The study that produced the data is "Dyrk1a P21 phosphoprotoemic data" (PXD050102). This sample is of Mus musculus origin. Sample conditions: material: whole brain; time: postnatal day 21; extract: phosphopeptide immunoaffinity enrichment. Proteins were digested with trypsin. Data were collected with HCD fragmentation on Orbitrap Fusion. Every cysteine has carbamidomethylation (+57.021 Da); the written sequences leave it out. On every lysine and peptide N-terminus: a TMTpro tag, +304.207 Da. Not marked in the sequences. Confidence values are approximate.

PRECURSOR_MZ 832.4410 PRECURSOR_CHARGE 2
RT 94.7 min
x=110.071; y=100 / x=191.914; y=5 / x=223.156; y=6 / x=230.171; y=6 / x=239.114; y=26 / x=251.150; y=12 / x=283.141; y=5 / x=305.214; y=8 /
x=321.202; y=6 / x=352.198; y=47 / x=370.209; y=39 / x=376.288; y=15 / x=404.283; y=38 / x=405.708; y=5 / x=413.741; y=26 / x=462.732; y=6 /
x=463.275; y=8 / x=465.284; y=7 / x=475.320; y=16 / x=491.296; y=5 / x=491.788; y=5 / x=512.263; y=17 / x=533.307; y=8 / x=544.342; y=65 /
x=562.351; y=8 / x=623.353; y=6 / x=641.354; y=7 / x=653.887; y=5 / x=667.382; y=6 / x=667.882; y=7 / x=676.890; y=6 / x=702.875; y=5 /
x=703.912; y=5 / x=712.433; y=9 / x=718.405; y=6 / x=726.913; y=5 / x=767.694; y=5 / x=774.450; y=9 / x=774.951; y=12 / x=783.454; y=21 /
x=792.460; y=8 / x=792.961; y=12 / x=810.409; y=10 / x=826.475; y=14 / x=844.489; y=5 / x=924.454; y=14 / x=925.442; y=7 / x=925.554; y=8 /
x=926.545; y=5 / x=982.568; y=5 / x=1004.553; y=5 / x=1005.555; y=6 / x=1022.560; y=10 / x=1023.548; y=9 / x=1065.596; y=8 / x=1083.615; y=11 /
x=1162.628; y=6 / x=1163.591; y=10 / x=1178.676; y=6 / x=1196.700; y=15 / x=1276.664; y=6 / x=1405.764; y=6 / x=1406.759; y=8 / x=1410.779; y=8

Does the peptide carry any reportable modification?
Yes, record phosphorylation on S3.

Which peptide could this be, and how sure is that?
VAS(+79.97)PANVGTLHTL, probability 99%

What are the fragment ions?
110.071 [Imm-H] | 223.156 [internal LH-CO] | 239.114 [internal HT] | 251.150 [internal LH] | 283.141 [internal PAN] | 305.214 [cleaved tag] | 352.198 [y3-H2O] | 370.209 [y3] | 376.288 [a1] | 404.283 [b1] | 465.284 [y4-H2O] | 475.320 [b2] | 544.342 [b3-H3PO4] | 623.353 [y6-H2O] | 667.382 [b11-H3PO4++] | 667.882 [b11-H3PO4++ 13C] | 712.433 [b5-H3PO4] | 783.454 [parent-H3PO4++] | 810.409 [b5] | 826.475 [b6-H3PO4] | 924.454 [b6] | 982.568 [b8-H3PO4] | 1004.553 [y10-H2O] | 1005.555 [y10-H2O 13C] | 1022.560 [y10] | 1083.615 [b9-H3PO4] | 1162.628 [y12-H3PO4] | 1196.700 [b10-H3PO4] | 1276.664 [b10-H2O]

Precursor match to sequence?
A theoretical m/z of 832.4406 puts the error at +0.5 ppm.

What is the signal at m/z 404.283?
The ion b1 accounts for m/z 404.283: the first residue (V), charge 1+.